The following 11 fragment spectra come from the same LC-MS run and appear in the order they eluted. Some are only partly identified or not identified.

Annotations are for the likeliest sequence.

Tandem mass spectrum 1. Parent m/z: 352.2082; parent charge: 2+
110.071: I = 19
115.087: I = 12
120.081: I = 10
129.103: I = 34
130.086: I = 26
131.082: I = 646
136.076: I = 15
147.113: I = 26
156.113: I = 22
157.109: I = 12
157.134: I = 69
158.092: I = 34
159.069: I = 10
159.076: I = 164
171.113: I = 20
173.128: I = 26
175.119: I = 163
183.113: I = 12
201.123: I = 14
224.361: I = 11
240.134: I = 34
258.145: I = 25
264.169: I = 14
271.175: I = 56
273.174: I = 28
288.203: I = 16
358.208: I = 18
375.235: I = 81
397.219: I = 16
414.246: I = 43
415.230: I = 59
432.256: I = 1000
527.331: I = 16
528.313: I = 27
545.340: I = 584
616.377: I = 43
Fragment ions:
- y1 +R, 175.12
- y2 +L, 288.20
- y3 +S, 375.24
- y4 +G, 432.26
- y5 +I, 545.34
- y5++, 273.17
- y6 +A, 616.38
- b2 +SA, 159.08
- y1-H2O, 157.11
- y1-NH3, 158.09
- y2-NH3, 271.18
- y3-NH3, 358.21
- y4-H2O, 414.25
- y4-NH3, 415.23
- y5-H2O, 527.33
- y5-NH3, 528.31
- y5-H2O++, 264.17
- a2, 131.08
- internal IG, 171.11
- internal SL-CO, 173.13
- internal SL-H2O, 183.11
- internal SL, 201.12
- internal IGS-H2O, 240.13
- internal IGS, 258.15
Best hit: SAIGSLR
Chance of being right: 98%
Could also be: none
Elemental formula: C29H54N10O10
Theoretical neutral mass: 702.4024 Da
Error: -0.8 ppm
Backbone bonds with an ion: 6 of 6
Precursor neutral mass: 702.402 Da

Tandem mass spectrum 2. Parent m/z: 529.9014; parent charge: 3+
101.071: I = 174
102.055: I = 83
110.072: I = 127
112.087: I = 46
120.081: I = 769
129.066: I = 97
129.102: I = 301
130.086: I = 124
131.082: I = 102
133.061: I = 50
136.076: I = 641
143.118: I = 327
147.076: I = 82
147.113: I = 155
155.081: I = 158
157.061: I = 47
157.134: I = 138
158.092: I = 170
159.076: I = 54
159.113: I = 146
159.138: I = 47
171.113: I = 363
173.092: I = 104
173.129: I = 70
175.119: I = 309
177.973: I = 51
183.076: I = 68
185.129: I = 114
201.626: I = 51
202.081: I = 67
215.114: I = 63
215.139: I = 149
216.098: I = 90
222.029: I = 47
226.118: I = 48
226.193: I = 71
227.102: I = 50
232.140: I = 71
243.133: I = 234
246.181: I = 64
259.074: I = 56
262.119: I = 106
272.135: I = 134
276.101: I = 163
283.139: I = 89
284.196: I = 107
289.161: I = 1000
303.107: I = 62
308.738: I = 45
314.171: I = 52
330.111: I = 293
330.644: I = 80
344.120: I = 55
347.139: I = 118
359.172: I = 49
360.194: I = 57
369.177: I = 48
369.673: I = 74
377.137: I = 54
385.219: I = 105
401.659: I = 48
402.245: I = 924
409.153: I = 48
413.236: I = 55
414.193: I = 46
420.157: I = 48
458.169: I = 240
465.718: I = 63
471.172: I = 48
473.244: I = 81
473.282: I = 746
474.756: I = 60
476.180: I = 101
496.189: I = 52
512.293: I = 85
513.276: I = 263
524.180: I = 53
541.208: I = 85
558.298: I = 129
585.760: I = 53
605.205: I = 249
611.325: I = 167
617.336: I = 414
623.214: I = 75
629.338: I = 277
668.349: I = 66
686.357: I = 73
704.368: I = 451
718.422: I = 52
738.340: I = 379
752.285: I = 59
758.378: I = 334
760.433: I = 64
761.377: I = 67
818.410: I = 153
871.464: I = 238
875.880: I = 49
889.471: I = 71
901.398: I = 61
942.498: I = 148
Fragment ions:
- y1 +R, 175.12
- y2 +G, 232.14
- y3 +G, 289.16
- y4 +I, 402.25
- y4++, 201.63
- y6 +SQ, 617.34
- y7 +S, 704.37
- y8 +N, 818.41
- y11+++ +QM(+15.99)F, 414.19
- b4, 476.18
- b5 +M(+15.99), 623.21
- y1-NH3, 158.09
- y2-NH3, 215.11
- y3-NH3, 272.14
- y4-NH3, 385.22
- y5-NH3, 513.28
- y7-H2O, 686.36
- b2-H2O, 183.08
- b3-H2O, 330.11
- b4-H2O, 458.17
- b5-H2O, 605.21
- a1, 102.06
- a2, 173.09
- internal IG-CO, 143.12
- internal IG, 171.11
- internal NS, 202.08
- internal SQ, 216.10
- internal FN, 262.12
- internal M(+15.99)Q, 276.10
- internal AM(+15.99)Q, 347.14
- internal M(+15.99)FN, 409.15
- internal M(+15.99)FNS, 496.19
- immonium Q, 101.07
- immonium R-NH3, 112.09
- immonium F, 120.08
Best hit: EAM(+15.99)QM(+15.99)FNSSQIGGR
Chance of being right: 99%
Could also be: none
Elemental formula: C63H102N20O24S2
Theoretical neutral mass: 1586.6817 Da
Error: +0.4 ppm
Backbone bonds with an ion: 10 of 13
Precursor neutral mass: 1586.682 Da

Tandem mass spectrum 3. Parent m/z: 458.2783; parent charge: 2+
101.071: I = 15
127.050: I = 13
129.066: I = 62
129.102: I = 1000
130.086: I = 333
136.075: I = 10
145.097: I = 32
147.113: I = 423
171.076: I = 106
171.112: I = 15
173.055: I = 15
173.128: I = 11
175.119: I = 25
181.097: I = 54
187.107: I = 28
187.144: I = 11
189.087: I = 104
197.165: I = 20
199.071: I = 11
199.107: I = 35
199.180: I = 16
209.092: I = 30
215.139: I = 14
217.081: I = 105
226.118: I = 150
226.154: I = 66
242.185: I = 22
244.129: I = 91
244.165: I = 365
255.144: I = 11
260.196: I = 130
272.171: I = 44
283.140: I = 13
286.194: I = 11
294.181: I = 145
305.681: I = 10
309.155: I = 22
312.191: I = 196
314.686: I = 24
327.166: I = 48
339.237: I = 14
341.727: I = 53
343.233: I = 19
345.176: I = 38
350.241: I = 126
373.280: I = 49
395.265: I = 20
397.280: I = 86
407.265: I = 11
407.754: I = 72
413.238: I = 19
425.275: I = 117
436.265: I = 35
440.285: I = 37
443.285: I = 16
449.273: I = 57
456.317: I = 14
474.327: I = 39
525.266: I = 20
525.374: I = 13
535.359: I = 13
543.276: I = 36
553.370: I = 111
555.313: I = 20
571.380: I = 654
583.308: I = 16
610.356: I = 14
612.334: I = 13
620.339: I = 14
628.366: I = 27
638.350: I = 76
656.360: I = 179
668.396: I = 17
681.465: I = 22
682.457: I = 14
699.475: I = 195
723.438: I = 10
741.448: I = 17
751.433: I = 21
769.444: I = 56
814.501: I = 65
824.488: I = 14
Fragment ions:
- y1 +K, 147.11
- y4 +LLT, 474.33
- y5 +P, 571.38
- y5++, 286.19
- b2 +KD, 244.13
- b3 +T, 345.18
- b5 +PL, 555.31
- b6 +L, 668.40
- b7 +T, 769.44
- y1-H2O, 129.10
- y1-NH3, 130.09
- y3-H2O, 343.23
- y4-H2O, 456.32
- y5-H2O, 553.37
- b2-H2O, 226.12
- b3-H2O, 327.17
- b7-H2O, 751.43
- a7, 741.45
- p-H2O++, 449.27
- internal TPL-H2O, 294.18
- internal TPL, 312.19
- internal TPLL, 425.28
Best hit: KDTPLLTK
Chance of being right: 70%
Could also be: QIAETLIK (prob. 10%)
Precursor neutral mass: 914.542 Da

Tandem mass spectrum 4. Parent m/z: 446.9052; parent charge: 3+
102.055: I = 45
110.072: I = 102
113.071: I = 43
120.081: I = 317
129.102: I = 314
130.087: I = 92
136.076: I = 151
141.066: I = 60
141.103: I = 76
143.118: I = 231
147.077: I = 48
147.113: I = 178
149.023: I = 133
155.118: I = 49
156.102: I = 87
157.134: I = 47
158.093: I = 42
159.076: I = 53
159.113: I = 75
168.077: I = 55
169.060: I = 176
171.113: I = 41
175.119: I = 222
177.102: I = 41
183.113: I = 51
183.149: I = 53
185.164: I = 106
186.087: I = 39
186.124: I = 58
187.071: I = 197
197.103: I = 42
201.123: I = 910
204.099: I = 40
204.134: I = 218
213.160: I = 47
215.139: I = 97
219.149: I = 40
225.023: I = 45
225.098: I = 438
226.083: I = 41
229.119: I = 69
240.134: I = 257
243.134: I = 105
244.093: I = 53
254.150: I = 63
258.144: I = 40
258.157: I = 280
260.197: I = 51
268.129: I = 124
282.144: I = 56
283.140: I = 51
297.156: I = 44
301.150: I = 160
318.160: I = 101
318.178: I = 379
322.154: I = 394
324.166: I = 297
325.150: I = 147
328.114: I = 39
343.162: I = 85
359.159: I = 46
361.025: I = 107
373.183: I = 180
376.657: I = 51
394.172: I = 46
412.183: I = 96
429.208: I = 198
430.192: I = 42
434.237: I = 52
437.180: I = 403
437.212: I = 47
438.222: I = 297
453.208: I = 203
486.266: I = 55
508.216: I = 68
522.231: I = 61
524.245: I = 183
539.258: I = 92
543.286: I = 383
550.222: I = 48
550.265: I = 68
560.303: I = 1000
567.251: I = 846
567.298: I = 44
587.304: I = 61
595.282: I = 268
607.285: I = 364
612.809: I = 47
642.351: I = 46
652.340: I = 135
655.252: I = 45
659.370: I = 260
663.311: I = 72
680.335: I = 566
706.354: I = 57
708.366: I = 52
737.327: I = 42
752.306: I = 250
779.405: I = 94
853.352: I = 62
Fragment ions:
- y1 +K, 147.11
- y2 +G, 204.13
- y3 +N, 318.18
- y5 +IE, 560.30
- y6 +V, 659.37
- b2 +SH, 225.10
- b3 +V, 324.17
- b4 +E, 453.21
- b5 +N, 567.25
- b6 +I, 680.34
- b7 +V, 779.41
- y1-H2O, 129.10
- y1-NH3, 130.09
- y2-H2O, 186.12
- y3-NH3, 301.15
- y4-H2O, 429.21
- y4-NH3, 430.19
- y6-NH3, 642.35
- b5-NH3, 550.22
- b6-NH3, 663.31
- a2, 197.10
- a5, 539.26
- a6, 652.34
- internal VEN-H2O, 325.15
- internal VEN, 343.16
- immonium E, 102.06
- immonium H, 110.07
Best hit: SHVENIVIENGK
Chance of being right: 99%
Could also be: none
Elemental formula: C57H95N17O20
Theoretical neutral mass: 1337.6939 Da
Error: -0.1 ppm
Backbone bonds with an ion: 9 of 11
Precursor neutral mass: 1337.694 Da

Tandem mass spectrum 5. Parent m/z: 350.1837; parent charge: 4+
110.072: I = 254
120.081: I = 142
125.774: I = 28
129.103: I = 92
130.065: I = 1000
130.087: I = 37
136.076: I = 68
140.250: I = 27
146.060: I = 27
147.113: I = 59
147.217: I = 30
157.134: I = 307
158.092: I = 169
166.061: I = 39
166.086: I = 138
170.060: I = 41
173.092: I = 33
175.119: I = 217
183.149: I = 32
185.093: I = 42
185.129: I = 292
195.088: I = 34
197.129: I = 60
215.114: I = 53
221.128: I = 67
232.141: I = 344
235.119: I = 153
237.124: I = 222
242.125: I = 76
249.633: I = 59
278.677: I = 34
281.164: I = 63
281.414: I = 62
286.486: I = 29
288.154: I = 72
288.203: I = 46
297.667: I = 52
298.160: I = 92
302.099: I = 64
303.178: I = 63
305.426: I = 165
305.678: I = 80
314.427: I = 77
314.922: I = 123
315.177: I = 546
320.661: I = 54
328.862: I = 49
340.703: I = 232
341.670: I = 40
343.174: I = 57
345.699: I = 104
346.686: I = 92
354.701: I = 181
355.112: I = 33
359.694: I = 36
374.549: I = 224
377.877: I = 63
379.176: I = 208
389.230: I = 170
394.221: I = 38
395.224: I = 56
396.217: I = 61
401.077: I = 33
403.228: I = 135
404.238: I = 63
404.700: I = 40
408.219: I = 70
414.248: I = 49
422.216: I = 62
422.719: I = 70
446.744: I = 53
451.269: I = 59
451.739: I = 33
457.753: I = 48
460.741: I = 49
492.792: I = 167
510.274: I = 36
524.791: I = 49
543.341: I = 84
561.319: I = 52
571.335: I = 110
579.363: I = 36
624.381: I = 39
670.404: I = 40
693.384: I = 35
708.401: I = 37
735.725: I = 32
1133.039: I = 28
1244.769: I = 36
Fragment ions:
- y1 +R, 175.12
- y2 +G, 232.14
- y3 +M(+15.99), 379.18
- y9++, 524.79
- b8++, 460.74
- b9++ +V, 510.27
- y1-NH3, 158.09
- y2-NH3, 215.11
- y3-CH4SO, 315.18
- y4-CH4SO, 414.25
- y6-CH4SO, 624.38
- y9-CH4SO++, 492.79
- b8-H2O++, 451.74
- a2, 185.09
- immonium H, 110.07
- immonium F, 120.08
Best hit: DPHGFRPLVM(+15.99)GR
Chance of being right: 90%
Could also be: none
Elemental formula: C61H96N20O16S
Theoretical neutral mass: 1396.7034 Da
Error: +1.6 ppm
Backbone bonds with an ion: 5 of 11
Precursor neutral mass: 1396.706 Da

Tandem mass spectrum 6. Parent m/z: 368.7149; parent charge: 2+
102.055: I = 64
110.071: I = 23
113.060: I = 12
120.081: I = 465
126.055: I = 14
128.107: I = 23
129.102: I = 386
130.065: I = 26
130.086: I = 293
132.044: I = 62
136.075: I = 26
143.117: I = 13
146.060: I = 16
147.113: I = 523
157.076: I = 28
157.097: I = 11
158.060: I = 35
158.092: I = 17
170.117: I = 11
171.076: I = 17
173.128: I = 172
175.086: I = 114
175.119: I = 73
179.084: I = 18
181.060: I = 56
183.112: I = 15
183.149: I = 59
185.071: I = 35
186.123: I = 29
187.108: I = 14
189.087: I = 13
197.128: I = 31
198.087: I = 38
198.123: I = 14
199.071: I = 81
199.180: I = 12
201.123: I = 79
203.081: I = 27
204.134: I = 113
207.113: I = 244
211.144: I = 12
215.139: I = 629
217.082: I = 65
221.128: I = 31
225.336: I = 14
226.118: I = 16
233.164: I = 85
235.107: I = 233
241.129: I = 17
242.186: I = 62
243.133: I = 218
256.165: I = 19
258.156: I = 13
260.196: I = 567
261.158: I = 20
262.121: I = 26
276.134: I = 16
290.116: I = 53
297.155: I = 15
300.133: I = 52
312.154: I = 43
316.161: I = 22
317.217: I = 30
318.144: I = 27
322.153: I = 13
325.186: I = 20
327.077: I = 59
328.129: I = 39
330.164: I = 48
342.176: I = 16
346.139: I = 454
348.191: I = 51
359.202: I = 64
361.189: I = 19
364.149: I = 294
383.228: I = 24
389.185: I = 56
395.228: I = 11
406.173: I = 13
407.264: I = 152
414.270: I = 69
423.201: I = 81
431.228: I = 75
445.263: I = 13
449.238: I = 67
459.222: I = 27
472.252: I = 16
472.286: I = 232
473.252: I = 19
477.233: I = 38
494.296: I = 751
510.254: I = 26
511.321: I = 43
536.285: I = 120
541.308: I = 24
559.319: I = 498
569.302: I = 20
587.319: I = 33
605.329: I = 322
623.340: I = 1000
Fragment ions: no ion series assigned
Best hit: unidentified
Precursor neutral mass: 735.415 Da

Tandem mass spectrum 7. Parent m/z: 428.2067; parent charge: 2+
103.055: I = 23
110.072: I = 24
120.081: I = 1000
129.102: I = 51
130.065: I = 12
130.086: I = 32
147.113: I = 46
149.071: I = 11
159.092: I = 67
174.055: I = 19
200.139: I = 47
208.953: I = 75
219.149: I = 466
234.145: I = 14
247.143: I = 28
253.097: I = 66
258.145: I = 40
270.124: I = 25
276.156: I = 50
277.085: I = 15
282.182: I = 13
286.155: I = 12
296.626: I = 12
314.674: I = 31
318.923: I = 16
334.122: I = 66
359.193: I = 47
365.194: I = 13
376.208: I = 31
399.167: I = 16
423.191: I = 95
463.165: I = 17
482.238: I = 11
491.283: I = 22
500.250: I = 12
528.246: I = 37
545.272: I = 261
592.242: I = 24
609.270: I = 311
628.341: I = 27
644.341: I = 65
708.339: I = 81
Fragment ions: no ion series assigned
Best hit: unknown
Precursor neutral mass: 854.399 Da

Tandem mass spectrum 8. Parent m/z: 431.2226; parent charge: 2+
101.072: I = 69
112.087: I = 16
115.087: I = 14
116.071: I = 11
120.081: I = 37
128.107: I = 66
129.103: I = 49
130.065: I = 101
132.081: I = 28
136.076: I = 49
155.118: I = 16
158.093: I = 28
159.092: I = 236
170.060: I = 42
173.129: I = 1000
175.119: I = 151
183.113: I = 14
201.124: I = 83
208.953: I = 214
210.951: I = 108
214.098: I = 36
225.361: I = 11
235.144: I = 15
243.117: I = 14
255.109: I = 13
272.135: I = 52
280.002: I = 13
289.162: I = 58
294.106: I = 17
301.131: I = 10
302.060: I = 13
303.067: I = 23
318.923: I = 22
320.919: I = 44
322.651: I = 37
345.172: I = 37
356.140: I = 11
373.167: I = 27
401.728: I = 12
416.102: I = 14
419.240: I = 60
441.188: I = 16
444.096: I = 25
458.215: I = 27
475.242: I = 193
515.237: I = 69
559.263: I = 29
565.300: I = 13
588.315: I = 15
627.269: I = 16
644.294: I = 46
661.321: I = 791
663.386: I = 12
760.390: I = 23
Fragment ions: no ion series assigned
Best hit: none found
Precursor neutral mass: 860.431 Da

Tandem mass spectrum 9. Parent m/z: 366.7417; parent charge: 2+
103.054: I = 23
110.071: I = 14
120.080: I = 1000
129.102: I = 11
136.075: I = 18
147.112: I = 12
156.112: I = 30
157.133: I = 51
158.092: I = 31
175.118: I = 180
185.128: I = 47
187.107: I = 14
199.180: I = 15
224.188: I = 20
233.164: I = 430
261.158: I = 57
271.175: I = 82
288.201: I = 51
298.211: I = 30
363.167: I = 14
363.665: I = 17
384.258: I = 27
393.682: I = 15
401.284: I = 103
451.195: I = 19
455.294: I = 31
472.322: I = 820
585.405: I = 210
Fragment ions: no ion series assigned
Best hit: unidentified
Precursor neutral mass: 731.469 Da

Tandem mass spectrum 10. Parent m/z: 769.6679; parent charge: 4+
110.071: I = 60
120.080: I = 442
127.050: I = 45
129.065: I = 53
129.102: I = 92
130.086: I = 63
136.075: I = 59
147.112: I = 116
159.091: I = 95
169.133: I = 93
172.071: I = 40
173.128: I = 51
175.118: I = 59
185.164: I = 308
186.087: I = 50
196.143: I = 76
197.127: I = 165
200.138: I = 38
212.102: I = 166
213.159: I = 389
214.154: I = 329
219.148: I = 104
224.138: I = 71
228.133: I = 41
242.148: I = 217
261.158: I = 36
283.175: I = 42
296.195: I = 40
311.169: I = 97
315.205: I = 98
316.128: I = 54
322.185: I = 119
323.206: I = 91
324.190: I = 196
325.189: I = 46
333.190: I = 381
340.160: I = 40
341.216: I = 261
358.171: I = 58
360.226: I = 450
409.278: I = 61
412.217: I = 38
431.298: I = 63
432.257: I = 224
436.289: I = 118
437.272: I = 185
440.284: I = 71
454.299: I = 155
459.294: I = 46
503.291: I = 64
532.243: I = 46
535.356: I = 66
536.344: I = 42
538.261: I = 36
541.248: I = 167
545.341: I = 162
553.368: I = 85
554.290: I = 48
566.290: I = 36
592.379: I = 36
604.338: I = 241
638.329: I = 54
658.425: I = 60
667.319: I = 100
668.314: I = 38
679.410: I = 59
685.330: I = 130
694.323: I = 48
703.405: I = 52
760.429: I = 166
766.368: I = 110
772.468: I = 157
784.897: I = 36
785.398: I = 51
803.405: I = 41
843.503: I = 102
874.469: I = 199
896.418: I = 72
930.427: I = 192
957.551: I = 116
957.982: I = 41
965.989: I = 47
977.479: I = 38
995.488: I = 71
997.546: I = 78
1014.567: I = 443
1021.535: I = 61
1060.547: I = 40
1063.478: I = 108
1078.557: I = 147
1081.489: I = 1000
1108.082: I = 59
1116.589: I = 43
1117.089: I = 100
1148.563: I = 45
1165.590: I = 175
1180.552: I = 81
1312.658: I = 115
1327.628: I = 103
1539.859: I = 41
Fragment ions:
- y1 +K, 147.11
- y2 +W, 333.19
- y3 +V, 432.26
- y4 +L, 545.34
- y5 +I, 658.43
- y6 +N, 772.47
- y7 +A, 843.50
- y8 +N, 957.55
- y9 +G, 1014.57
- y21++, 1116.59
- b2 +QI, 242.15
- b3 +V, 341.22
- b4 +L, 454.30
- b5 +V, 553.37
- y1-H2O, 129.10
- y1-NH3, 130.09
- y9-NH3, 997.55
- b2-H2O, 224.14
- b3-H2O, 323.21
- b3-NH3, 324.19
- b4-H2O, 436.29
- b4-NH3, 437.27
- b5-H2O, 535.36
- b5-NH3, 536.34
- b6-H2O, 592.38
- b7-H2O, 679.41
- b19-H2O++, 965.99
- a2, 214.15
- internal PLNS, 412.22
- internal NILV, 440.28
- immonium H, 110.07
- immonium W, 159.09
- y21++ 13C, 1117.09
Best hit: QIVLVGSM(+15.99)GGTNINHPLNSIGNANILVWK
Chance of being right: 99%
Could also be: none
Elemental formula: C136H223N39O40S
Theoretical neutral mass: 3074.6335 Da
Error: +2.9 ppm
Backbone bonds with an ion: 14 of 28
Precursor neutral mass: 3074.642 Da

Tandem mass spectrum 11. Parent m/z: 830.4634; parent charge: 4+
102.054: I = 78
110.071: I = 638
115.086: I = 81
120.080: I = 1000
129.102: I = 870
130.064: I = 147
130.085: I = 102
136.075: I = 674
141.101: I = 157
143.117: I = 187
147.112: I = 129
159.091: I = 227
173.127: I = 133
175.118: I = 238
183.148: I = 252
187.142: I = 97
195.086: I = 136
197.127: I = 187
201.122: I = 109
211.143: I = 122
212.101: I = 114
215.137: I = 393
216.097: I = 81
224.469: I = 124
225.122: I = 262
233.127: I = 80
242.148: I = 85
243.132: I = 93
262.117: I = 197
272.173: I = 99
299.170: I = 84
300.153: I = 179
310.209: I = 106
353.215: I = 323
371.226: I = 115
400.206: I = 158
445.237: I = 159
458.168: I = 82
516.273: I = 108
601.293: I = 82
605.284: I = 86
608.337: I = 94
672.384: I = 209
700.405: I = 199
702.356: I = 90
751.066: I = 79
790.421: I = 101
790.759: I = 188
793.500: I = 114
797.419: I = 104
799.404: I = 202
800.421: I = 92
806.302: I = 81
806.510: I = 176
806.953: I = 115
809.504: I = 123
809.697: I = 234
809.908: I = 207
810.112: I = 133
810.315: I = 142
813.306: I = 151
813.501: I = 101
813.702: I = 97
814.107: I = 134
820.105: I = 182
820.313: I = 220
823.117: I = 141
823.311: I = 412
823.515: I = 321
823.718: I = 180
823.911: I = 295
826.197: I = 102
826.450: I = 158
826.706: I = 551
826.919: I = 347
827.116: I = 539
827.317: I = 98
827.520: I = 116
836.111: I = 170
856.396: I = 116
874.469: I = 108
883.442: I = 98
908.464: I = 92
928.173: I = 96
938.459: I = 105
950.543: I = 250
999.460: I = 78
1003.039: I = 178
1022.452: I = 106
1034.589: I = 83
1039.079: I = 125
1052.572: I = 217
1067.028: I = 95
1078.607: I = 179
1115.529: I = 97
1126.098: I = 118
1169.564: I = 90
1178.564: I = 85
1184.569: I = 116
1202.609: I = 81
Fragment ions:
- y1 +R, 175.12
- y6, 700.41
- y7 +L, 813.50
- y8 +H, 950.54
- y9 +Q, 1078.61
- y10++ +H, 608.34
- y15++, 806.95
- b5, 601.29
- b7 +PT, 799.40
- b7++, 400.21
- b14++, 797.42
- b19++, 1003.04
- b20++ +V, 1052.57
- b22+++ +HQ, 790.42
- b23+++ +H, 836.11
- b8-NH3, 938.46
- p-NH3++++, 826.20
- immonium E, 102.05
- immonium H, 110.07
- b22+++ 13C, 790.76
- p-NH3++++ 13C, 826.45
- p-NH3++++ 13C2, 826.71
Best hit: SDRLEPTRPSIPIMLAVGAVHQHLIQNGLR
Chance of being right: 90%
Could also be: none
Elemental formula: C145H244N46O41S
Theoretical neutral mass: 3317.8143 Da
Error: +3.1 ppm
Backbone bonds with an ion: 11 of 29
Precursor neutral mass: 3317.824 Da

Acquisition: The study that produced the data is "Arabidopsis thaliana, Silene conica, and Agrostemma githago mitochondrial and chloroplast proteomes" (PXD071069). The sample: organism: Arabidopsis thaliana; strain: Col-0; material: purified chloroplasts from rosette leaves; time: about 9 weeks after sowing; medium: potting mix, short day (10 h light); extract: PreOmics iST lysis, S-trap tryptic digest. The digest was prepared with trypsin. Acquisition details: instrument Q Exactive HF, fragmentation HCD.